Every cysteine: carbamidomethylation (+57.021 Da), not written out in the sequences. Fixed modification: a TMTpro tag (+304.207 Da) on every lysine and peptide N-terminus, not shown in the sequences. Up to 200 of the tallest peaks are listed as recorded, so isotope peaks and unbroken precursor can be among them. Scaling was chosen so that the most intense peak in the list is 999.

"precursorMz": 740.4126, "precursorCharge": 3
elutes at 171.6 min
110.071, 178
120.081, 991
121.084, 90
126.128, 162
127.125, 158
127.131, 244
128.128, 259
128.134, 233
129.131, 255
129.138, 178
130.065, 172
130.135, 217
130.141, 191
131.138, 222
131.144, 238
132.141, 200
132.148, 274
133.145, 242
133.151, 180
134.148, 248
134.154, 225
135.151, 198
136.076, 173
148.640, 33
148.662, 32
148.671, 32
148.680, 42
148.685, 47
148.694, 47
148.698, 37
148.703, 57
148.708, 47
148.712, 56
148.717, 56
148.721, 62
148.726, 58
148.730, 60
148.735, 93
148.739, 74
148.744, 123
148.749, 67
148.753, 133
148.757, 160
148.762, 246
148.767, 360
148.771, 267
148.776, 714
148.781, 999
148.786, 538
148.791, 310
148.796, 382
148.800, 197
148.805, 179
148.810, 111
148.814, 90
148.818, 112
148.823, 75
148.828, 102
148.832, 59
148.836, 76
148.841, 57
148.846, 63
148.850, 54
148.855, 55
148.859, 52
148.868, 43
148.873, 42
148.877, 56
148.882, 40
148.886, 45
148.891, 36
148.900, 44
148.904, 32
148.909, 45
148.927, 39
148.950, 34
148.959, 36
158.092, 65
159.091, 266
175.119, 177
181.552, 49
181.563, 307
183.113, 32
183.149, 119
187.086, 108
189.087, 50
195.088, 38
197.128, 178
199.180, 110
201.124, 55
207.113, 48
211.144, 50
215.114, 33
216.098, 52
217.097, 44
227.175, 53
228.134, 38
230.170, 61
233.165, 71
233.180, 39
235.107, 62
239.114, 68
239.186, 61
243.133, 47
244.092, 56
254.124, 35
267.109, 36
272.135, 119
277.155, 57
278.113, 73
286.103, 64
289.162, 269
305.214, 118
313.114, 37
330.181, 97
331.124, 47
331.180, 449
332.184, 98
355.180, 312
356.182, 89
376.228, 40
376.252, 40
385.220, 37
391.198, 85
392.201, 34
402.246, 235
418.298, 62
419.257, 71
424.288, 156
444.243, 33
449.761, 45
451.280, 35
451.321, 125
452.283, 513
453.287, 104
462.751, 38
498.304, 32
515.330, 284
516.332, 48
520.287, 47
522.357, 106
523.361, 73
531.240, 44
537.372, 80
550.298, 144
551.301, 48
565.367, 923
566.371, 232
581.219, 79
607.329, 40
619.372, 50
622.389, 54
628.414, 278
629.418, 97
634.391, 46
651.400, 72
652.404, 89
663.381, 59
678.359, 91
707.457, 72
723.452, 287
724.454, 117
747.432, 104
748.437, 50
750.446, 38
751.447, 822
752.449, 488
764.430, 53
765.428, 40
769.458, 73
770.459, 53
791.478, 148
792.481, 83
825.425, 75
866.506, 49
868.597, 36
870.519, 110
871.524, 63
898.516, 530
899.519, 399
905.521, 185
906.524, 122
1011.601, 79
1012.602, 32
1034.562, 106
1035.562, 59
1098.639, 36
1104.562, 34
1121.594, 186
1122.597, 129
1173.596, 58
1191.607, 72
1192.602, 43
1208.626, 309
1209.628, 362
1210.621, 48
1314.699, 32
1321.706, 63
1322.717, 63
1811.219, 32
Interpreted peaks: immonium F = 120.081, b2 = 565.367, b3 = 751.447, b4 = 898.516, b1 = 452.283, b3+i = 752.449, b4+i = 899.519, y11+i = 1209.628, y11 = 1208.626, a3 = 723.452, y5 = 515.330, y6 = 628.414, reporter ion = 132.148, y3 = 289.162, immonium W = 159.091, reporter ion = 128.128, reporter ion = 129.131, reporter ion = 134.148, reporter ion = 127.131, reporter ion = 133.145, reporter ion = 131.144, y4 = 402.246, reporter ion = 128.134, b2+i = 566.371, reporter ion = 134.154, reporter ion = 131.138, reporter ion = 130.135, reporter ion = 132.141, reporter ion = 135.151, reporter ion = 130.141, y10 = 1121.594, y8 = 905.521, reporter ion = 133.151, reporter ion = 129.138, y1 = 175.119, immonium Y = 136.076, reporter ion = 126.128, reporter ion = 127.125, a1 = 424.288, y7 = 791.478, y10+i = 1122.597, y8+i = 906.524, y3-NH3 = 272.135, intact tag = 305.214, a3+i = 724.454, int(LI-CO) = 199.180, a4 = 870.519, y9 = 1034.562, b1+i = 453.287, y6+i = 629.418, immonium F+i = 121.084, int(NYL) = 391.198, y7+i = 792.481, a2 = 537.372, b5 = 1011.601, int(NY) = 278.113, y11-NH3 = 1191.607, y1-NH3 = 158.092, y12+i = 1322.717, y12 = 1321.706, a4+i = 871.524, y9+i = 1035.562, int(YL) = 277.155, int(EN) = 244.092, int(IS) = 201.124, int(LI) = 227.175, int(EN-CO) = 216.098, y5+i = 516.332, y11+2i = 1210.621, int(SEN) = 331.124, y11-NH3+i = 1192.602, int(IGG) = 228.134, int(SEN-H2O) = 313.114, y4-NH3 = 385.220, b6 = 1098.639, int(NYL)+i = 392.201, y10-NH3 = 1104.562, y2-NH3 = 215.114, b5+i = 1012.602, y5-NH3 = 498.304, b8 = 1314.699, int(IS-H2O) = 183.113
Best match: FLWFISSENYLIIGGR - high, 99%
Molecular formula: C101[13C]7H160N22[15N]2O26
From protein: Ribosome quality control complex subunit NEMF (NEMF, O60524)
Residues: 530-545
Organism: Homo sapiens
Precursor neutral mass: 2218.216 Da

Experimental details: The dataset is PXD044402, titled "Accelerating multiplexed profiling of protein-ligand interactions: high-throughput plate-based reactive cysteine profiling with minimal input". The sample material stems from Homo sapiens. Conditions of this sample: strain: HEK293T; material: cell lysate; extract: DBIA-labelled cysteine peptides, streptavidin enrichment. Proteins were digested with trypsin. Fragment spectra were generated by HCD and measured on Orbitrap Eclipse.